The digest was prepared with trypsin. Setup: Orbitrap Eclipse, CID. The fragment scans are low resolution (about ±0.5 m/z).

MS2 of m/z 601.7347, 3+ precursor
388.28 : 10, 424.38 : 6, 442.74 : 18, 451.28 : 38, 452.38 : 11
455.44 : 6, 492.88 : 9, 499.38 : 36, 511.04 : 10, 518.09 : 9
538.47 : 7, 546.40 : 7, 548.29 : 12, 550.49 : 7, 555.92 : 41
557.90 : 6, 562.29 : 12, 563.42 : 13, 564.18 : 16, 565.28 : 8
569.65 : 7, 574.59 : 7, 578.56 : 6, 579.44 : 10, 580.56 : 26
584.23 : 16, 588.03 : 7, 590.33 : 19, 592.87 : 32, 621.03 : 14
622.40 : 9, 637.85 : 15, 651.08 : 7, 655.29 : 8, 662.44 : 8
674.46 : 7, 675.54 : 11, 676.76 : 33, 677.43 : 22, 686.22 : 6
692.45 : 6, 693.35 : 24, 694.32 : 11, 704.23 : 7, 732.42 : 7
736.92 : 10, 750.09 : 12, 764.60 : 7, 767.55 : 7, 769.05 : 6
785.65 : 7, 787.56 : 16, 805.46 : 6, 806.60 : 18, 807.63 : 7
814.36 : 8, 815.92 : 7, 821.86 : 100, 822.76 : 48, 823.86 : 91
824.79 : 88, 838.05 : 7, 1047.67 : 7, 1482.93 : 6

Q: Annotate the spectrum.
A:
451.28: y1 +K(tmtpro)
580.56: y2 +E
693.35: y3 +L
806.60: y4 +L
676.76: y6^2 +K(tmtpro)I
442.74: b2^2 +(tmtpro)-FK(tmtpro)
499.38: b3^2 +I
555.92: b4^2 +L
677.43: b6^2 +LE
562.29: y2-H2O
563.42: y2-NH3
675.54: y3-H2O
424.38: a1
694.32: y3 iso1
807.63: y4 iso1

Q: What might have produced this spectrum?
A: (tmtpro)-FK(tmtpro)ILLEK(tmtpro) - 90%; (tmtpro)-FK(tmtpro)LLLEK(tmtpro) - 10%
The I/L forms fit the peaks equally well.

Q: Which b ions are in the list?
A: b2, b3, b4 and b6.

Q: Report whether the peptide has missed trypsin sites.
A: Yes: after K2 (1 in all).

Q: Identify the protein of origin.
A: Exportin-T (XPOT, O43592), residues 628 to 634 (other genes whose proteins hold it: 1).